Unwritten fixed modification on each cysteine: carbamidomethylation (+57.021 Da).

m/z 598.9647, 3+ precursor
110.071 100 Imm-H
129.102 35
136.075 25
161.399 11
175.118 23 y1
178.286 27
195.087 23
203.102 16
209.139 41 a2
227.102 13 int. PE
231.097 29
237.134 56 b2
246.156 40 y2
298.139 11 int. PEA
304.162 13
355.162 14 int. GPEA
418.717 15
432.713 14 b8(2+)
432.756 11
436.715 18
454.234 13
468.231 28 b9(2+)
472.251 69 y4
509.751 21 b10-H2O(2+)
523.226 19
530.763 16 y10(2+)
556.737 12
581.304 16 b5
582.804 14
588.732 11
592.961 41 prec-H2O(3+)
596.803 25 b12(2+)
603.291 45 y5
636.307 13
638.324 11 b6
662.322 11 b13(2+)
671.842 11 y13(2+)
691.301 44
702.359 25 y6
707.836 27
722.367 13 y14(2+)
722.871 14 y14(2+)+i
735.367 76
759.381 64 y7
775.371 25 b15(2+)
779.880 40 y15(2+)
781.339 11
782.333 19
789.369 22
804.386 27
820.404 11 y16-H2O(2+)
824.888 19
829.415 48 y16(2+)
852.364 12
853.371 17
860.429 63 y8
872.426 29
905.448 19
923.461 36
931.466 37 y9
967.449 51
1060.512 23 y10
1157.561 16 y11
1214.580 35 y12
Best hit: HVDTKGPEATGVMPEAR
Reliability: 99%
Next best: none close
Modified residues: none
Molecular formula: C75H123N23O26S
Mass error: -0.4 ppm
Explained intensity: 59%
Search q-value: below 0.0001
Protein: EH domain-binding protein 1-like protein 1 (EHBP1L1, Q8N3D4)
Protein positions: 434-450
Organism: Homo sapiens
Neutral mass: 1793.872 Da
Order not shown by the fragments: P14-E15

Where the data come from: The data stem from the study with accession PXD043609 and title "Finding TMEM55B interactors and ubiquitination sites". The analysed material came from Homo sapiens. Conditions of this sample: strain: U2OS; material: cells; genotype: overexpression of TMEM55B-GFP; extract: GFP immunoprecipitation, gel bands. The proteins had been digested by trypsin. Spectra from Orbitrap Fusion Lumos, fragmentation method HCD.